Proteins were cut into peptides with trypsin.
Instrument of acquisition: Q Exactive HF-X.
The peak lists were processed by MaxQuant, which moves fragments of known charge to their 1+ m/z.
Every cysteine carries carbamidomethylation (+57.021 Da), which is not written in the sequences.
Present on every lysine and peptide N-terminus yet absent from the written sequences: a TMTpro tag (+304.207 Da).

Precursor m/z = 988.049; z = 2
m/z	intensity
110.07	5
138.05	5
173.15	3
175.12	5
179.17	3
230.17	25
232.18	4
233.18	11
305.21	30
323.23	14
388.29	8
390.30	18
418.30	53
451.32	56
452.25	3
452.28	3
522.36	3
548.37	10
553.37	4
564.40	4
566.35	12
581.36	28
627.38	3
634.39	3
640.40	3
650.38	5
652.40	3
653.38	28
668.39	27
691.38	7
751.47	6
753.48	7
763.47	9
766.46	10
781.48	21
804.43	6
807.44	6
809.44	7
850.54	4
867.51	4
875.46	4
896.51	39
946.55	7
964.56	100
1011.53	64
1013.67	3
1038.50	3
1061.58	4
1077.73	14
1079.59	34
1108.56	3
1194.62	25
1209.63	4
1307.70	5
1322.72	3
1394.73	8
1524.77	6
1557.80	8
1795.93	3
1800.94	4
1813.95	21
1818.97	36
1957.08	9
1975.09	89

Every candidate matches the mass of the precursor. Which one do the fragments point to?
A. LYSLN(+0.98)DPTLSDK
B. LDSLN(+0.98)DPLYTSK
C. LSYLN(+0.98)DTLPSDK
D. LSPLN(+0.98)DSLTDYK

It is A, LYSLN(+0.98)DPTLSDK. For the b and y ions, the match counts are 20 for A, 4 for B, 15 for C and 4 for D.

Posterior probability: 0.99
Annotated peaks:
305.21 → tag ion
390.30 → a1
418.30 → b1
451.32 → y1
553.37 → a2
566.35 → y2
581.36 → b2
640.40 → a3
650.38 → b3-H2O
653.38 → y3
668.39 → b3
753.48 → a4
763.47 → b4-H2O
766.46 → y4
781.48 → b4
867.51 → y5
896.51 → b5
946.55 → y6-H2O
964.56 → y6
1011.53 → b6
1061.58 → y7-H2O
1079.59 → y7
1194.62 → y8
1209.63 → b8
1307.70 → y9
1322.72 → b9
1394.73 → y10
1524.77 → b11
1557.80 → y11
1975.09 → precursor